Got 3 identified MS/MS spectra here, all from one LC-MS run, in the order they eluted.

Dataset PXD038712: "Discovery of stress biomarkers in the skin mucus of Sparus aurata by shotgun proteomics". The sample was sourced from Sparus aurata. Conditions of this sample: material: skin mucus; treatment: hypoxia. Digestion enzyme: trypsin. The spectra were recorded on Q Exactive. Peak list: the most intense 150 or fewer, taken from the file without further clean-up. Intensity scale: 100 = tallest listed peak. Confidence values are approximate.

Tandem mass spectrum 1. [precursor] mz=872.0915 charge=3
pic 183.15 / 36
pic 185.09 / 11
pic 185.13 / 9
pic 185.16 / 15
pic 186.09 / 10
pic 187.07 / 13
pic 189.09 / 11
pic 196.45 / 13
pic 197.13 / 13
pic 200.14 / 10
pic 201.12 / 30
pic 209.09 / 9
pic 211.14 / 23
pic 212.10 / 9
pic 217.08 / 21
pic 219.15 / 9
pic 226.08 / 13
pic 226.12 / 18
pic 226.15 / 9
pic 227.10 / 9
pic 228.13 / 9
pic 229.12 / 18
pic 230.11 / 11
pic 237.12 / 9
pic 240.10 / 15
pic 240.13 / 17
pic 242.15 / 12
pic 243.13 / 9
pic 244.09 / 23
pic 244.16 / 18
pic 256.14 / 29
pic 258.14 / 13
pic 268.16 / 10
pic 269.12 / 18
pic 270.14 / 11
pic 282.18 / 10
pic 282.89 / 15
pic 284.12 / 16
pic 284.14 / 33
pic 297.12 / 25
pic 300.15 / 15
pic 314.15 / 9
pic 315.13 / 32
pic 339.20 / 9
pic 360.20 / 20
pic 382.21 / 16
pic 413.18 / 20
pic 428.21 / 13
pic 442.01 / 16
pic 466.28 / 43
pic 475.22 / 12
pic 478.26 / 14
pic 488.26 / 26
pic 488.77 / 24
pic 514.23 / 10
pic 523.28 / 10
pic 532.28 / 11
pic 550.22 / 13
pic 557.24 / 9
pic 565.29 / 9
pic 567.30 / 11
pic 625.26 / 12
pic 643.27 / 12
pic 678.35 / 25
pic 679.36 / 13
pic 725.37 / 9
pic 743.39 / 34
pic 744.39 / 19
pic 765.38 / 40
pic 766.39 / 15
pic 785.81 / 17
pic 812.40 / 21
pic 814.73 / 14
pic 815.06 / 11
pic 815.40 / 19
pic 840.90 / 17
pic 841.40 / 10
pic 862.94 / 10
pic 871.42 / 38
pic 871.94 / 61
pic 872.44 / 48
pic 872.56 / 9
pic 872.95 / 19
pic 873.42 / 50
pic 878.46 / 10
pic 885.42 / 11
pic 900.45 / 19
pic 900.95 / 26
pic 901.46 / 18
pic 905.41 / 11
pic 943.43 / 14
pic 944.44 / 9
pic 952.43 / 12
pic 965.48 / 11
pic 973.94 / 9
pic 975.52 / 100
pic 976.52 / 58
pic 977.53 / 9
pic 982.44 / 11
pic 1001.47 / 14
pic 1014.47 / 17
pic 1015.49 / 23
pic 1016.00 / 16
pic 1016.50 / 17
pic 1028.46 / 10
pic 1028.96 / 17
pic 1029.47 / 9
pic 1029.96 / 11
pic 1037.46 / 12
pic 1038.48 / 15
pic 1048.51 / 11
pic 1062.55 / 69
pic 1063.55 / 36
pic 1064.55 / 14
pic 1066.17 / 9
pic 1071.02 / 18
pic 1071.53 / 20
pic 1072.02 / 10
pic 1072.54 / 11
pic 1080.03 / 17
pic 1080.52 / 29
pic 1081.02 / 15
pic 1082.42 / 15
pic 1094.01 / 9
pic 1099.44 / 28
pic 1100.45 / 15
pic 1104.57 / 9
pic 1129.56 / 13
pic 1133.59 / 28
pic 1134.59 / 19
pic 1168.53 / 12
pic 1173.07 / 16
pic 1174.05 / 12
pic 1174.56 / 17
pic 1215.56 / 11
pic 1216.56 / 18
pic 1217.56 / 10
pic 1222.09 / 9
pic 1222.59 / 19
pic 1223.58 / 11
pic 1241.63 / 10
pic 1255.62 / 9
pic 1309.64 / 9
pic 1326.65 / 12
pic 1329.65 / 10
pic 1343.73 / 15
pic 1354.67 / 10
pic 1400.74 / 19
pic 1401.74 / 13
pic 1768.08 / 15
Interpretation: TAPWETEGPNMGPLASPISPDYRK
Confidence: 0.99
Modified residues: none; Error: -0.3 ppm; Protein: Epidermal growth factor receptor kinase substrate 8-like protein 2 (EPS8L2, A0A671W9C0); Protein positions: 441-464
Peak labels: 242.15 -> a3; 268.16 -> internal GPL; 269.12 -> internal GPN; 270.14 -> b3; 282.18 -> internal PLA; 284.12 -> internal EGP; 339.20 -> internal GPLA; 413.18 -> internal PWE; 466.28 -> y3; 488.26 -> y8^2; 488.77 -> y8^2+i; 514.23 -> internal PWET; 567.30 -> y10^2; 643.27 -> internal PWETE; 678.35 -> y5; 679.36 -> y5+i; 765.38 -> y6; 766.39 -> y6+i; 814.73 -> y22^3; 815.06 -> y22^3+i; 815.40 -> y22^3+2i; 862.94 -> y16-18^2; 878.46 -> y7; 900.45 -> y17^2; 900.95 -> y17^2+i; 901.46 -> y17^2+2i; 975.52 -> y8; 976.52 -> y8+i; 977.53 -> y8+2i; 1015.49 -> y19^2; 1016.00 -> y19^2+i; 1016.50 -> y19^2+2i; 1062.55 -> y9; 1063.55 -> y9+i; 1064.55 -> y9+2i; 1071.02 -> y20-18^2; 1080.03 -> y20^2; 1133.59 -> y10; 1134.59 -> y10+i; 1173.07 -> y21^2; 1343.73 -> y12; 1400.74 -> y13; 1401.74 -> y13+i

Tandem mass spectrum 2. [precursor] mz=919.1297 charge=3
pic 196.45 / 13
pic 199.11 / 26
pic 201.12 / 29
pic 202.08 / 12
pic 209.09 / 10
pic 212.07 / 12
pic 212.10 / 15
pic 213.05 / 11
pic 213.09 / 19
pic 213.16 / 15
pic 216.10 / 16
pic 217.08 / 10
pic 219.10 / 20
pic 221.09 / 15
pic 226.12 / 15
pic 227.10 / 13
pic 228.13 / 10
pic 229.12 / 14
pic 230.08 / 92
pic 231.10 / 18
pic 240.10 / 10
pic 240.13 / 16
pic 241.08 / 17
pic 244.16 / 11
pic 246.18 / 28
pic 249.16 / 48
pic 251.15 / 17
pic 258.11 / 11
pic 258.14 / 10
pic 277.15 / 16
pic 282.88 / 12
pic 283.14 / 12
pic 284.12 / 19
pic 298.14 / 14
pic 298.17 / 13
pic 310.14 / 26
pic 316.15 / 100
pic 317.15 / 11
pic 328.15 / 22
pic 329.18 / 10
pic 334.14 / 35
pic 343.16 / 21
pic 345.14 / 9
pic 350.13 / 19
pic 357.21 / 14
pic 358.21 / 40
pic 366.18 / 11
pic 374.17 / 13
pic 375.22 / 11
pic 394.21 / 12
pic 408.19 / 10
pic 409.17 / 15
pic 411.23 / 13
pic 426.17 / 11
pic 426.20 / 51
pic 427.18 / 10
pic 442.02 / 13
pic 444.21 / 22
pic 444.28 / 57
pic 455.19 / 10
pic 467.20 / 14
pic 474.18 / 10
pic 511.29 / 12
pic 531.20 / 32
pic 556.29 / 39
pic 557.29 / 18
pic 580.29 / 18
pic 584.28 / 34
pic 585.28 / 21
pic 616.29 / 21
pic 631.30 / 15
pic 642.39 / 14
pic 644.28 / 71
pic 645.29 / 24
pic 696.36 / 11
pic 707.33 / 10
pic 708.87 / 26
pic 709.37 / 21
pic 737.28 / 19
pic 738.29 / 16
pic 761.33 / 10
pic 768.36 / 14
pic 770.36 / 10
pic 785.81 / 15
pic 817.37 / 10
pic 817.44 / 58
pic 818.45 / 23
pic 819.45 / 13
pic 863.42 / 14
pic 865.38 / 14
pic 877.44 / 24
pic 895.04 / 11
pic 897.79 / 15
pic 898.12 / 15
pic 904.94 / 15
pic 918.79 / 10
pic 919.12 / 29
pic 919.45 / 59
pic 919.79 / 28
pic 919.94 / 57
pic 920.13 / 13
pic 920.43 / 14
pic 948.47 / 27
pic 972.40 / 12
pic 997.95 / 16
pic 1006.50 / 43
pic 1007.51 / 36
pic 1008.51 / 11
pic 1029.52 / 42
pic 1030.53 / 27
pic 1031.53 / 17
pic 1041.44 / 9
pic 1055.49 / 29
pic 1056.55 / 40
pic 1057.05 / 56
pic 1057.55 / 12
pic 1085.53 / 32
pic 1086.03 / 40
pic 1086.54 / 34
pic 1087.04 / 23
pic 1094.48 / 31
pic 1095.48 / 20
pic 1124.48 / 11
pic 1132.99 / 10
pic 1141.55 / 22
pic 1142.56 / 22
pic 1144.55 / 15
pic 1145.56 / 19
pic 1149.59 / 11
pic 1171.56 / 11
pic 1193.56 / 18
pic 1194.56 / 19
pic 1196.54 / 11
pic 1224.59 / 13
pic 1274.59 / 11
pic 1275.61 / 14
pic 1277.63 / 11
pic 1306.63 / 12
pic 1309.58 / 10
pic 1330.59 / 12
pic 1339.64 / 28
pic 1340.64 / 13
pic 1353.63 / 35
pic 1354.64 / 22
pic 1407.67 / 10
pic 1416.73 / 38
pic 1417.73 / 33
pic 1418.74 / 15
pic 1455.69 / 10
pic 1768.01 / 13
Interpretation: (ac)-M(ox)FHGIPVTGGVGGAPANKPELYEEVK
Confidence: 0.90
Modified residues: acetylation on the N-terminus and oxidation on M1; Error: -0.5 ppm; Protein: Vacuolar protein sorting-associated protein 28 homolog (VPS28, A0A671UEM2); Protein positions: 1-26
Peak labels: 246.18 -> y2; 357.21 -> y3-18; 375.22 -> y3; 467.20 -> b4-64; 474.18 -> b3; 531.20 -> b4; 580.29 -> b5-64; 616.29 -> a5; 644.28 -> b5; 645.29 -> b5+i; 708.87 -> y12^2; 709.37 -> y12^2+i; 897.79 -> precursor-64^3; 898.12 -> precursor-64^3+i; 919.12 -> precursor^3; 919.45 -> precursor^3+i; 919.79 -> precursor^3+2i; 920.13 -> precursor^3+3i; 1006.50 -> y8; 1007.51 -> y8+i; 1008.51 -> y8+2i; 1055.49 -> b10; 1056.55 -> y21^2; 1057.05 -> y21^2+i; 1057.55 -> y21^2+2i; 1193.56 -> b12-18; 1194.56 -> b12-18+i; 1339.64 -> b14; 1340.64 -> b14+i; 1416.73 -> y12; 1417.73 -> y12+i; 1418.74 -> y12+2i
Further peaks fit a co-eluting peptide: AFDLHPPFAVEEQKDPDPEFPTVK (3+), giving 334.14 -> b3; 444.28 -> y4; 584.28 -> b5; 817.44 -> y7; 1029.52 -> y9; 1144.55 -> y10; 1224.59 -> b11

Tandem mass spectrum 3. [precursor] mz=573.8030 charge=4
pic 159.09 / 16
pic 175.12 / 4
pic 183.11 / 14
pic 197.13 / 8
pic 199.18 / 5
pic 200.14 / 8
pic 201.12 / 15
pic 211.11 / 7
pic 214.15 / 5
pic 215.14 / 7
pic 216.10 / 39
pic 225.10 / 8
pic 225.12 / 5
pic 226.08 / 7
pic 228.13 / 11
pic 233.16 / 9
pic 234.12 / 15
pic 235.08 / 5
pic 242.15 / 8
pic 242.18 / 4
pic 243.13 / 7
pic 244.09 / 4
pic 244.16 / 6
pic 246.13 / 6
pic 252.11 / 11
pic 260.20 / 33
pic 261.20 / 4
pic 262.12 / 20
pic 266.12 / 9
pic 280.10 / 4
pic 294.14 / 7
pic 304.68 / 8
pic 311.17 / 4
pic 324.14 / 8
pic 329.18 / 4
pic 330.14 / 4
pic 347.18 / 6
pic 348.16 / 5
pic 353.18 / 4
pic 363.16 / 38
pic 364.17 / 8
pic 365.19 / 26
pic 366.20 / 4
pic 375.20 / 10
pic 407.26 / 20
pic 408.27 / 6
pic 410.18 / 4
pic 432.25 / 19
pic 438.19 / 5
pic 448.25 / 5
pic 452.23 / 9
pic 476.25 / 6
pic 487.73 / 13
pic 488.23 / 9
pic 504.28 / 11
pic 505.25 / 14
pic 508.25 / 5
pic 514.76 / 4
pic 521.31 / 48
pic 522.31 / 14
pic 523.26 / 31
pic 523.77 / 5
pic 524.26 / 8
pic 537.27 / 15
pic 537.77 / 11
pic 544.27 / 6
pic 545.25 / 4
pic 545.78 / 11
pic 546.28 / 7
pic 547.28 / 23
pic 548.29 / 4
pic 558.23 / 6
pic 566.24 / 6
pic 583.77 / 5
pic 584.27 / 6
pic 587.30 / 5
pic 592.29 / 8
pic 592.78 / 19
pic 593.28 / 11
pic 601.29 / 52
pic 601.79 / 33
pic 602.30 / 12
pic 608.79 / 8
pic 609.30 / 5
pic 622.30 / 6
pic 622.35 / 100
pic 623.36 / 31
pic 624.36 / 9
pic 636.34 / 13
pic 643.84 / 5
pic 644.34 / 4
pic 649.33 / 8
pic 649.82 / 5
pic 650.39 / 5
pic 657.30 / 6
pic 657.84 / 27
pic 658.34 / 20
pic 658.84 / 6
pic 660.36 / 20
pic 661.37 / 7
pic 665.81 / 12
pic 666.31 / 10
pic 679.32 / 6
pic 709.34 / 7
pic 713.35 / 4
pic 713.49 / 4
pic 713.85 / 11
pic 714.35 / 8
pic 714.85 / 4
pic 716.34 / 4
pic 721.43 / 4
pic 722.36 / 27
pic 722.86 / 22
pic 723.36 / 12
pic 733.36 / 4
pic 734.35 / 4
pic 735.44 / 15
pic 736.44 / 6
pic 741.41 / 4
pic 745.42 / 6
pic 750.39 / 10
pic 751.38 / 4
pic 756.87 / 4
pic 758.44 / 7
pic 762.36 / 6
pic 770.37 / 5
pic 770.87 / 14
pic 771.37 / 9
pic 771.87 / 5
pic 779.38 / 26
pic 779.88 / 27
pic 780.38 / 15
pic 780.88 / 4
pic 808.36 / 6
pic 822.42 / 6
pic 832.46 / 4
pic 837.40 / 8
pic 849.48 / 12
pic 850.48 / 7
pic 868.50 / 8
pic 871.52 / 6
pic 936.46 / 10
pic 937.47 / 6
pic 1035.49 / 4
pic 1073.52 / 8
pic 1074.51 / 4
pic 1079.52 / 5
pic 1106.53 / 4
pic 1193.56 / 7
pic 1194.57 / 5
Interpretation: INHSALNWHQLENLTNFIK
Confidence: 0.99
Modified residues: none; Error: +0.8 ppm; Protein: Calponin (cnn2, A0A671UK19); Protein positions: 72-90
Peak labels: 159.09 -> immonium W; 197.13 -> internal LT-18; 200.14 -> a2; 211.11 -> b2-17; 214.15 -> internal QL-28; 215.14 -> internal LT; 216.10 -> internal TN; 225.10 -> internal HS; 225.12 -> internal LE-18; 226.08 -> internal EN-18; 228.13 -> b2; 234.12 -> internal NF-28; 242.15 -> internal QL; 242.18 -> y2-18; 243.13 -> internal LE; 244.09 -> internal EN; 252.11 -> internal NH; 260.20 -> y2; 261.20 -> y2+i; 262.12 -> internal NF; 266.12 -> internal HQ; 311.17 -> internal NLT-18; 324.14 -> internal WH; 329.18 -> internal NLT; 347.18 -> b3-18; 348.16 -> b3-17; 363.16 -> internal TNF; 364.17 -> internal TNF+i; 365.19 -> b3; 366.20 -> b3+i; 375.20 -> internal NFI; 407.26 -> y3; 408.27 -> y3+i; 410.18 -> internal NHSA; 438.19 -> internal NWH; 452.23 -> b4; 476.25 -> internal LTNF; 504.28 -> y4-17; 505.25 -> b5-18; 508.25 -> internal HQLE; 521.31 -> y4; 522.31 -> y4+i; 523.26 -> b5; 524.26 -> b5+i; 537.27 -> b9^2; 537.77 -> b9^2+i; 566.24 -> internal NWHQ; 592.29 -> b10-18^2; 592.78 -> b10-17^2; 593.28 -> b10-17^2+i; 601.29 -> b10^2; 601.79 -> b10^2+i; 602.30 -> b10^2+2i; 622.35 -> y5; 623.36 -> y5+i; 624.36 -> y5+2i; 636.34 -> b6; 649.33 -> b11-17^2; 649.82 -> b11-17^2+i; 657.84 -> b11^2; 658.34 -> b11^2+i; 658.84 -> b11^2+2i; 713.35 -> b12-18^2; 713.85 -> b12-17^2; 714.35 -> b12-17^2+i; 714.85 -> b12-17^2+2i; 722.36 -> b12^2; 722.86 -> b12^2+i; 723.36 -> b12^2+2i; 733.36 -> b7-17; 735.44 -> y6; 736.44 -> y6+i; 750.39 -> b7; 751.38 -> b7+i; 770.37 -> b13-18^2; 770.87 -> b13-17^2; 771.37 -> b13-17^2+i; 771.87 -> b13-17^2+2i; 779.38 -> b13^2; 779.88 -> b13^2+i; 780.38 -> b13^2+2i; 780.88 -> b13^2+3i; 832.46 -> y7-17; 849.48 -> y7; 850.48 -> y7+i; 936.46 -> b8; 937.47 -> b8+i; 1073.52 -> b9